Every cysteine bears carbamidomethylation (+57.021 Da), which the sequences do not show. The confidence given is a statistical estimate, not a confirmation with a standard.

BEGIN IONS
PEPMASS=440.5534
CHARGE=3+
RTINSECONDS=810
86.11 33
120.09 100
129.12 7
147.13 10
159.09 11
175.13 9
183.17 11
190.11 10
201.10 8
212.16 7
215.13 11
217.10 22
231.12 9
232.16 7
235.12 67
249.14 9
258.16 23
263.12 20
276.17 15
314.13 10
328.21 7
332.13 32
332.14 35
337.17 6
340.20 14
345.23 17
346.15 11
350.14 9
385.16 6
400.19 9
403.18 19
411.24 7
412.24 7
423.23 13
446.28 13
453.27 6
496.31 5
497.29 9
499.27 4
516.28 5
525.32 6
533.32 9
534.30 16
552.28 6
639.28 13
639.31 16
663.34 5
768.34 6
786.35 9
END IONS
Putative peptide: DFSALFSEFEK
Confidence in the match: probable, 90%
PTMs: none; Mass error: +22.9 ppm; Explained intensity: 29%; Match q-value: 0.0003; Protein: Putative peroxiredoxin bcp (bcp, P55979); Location: 52-62; Protein's organism: Helicobacter pylori; Order not fixed by the main ion series: D1-S3, A4-L5, F9-K11
Explained peaks: 235.12 a2, 332.13 b3-H2O, 258.16 y2-H2O, 403.18 b4-H2O, 639.31 y5, 423.23 y3, 786.35 y6, 350.14 b3, 385.16 y6-NH3++, 552.28 y4, 768.34 b7, 663.34 b6-H2O

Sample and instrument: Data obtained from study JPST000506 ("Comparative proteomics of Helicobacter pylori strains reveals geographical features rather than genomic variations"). Protease for the digest: trypsin.